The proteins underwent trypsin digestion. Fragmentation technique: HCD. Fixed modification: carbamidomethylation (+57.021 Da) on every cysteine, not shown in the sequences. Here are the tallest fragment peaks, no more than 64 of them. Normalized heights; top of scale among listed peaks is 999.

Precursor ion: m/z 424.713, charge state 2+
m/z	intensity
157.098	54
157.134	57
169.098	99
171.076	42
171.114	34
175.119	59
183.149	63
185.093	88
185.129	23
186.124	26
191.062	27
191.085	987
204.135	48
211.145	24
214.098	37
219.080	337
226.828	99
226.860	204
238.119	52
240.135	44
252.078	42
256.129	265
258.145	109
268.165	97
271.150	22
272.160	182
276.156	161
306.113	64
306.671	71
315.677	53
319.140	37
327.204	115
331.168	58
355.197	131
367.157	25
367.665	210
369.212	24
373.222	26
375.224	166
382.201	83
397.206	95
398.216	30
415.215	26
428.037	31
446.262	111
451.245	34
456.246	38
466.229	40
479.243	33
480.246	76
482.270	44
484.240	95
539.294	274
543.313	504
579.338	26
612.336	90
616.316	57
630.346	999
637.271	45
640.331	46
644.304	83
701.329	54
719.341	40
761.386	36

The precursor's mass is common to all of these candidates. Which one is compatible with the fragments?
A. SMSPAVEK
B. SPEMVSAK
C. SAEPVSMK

Chosen: A (SMSPAVEK).

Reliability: 99%
Fragment annotation: 630.346 [y6], 191.085 [a2], 543.313 [y5], 219.080 [b2], 256.129 [int. SPA], 272.160 [y5++], 375.224 [y3], 276.156 [y2], 355.197 [int. SPAV], 446.262 [y4], 258.145 [y2-H2O], 169.098 [int. PA], 268.165 [int. PAV], 397.206 [int. PAVE], 612.336 [y6-H2O], 185.093 [int. SP], 306.671 [y6-H2O++], 306.113 [b3], 157.098 [int. SP-CO], 315.677 [y6++], 238.119 [int. SPA-H2O], 761.386 [y7], 171.114 [int. AV]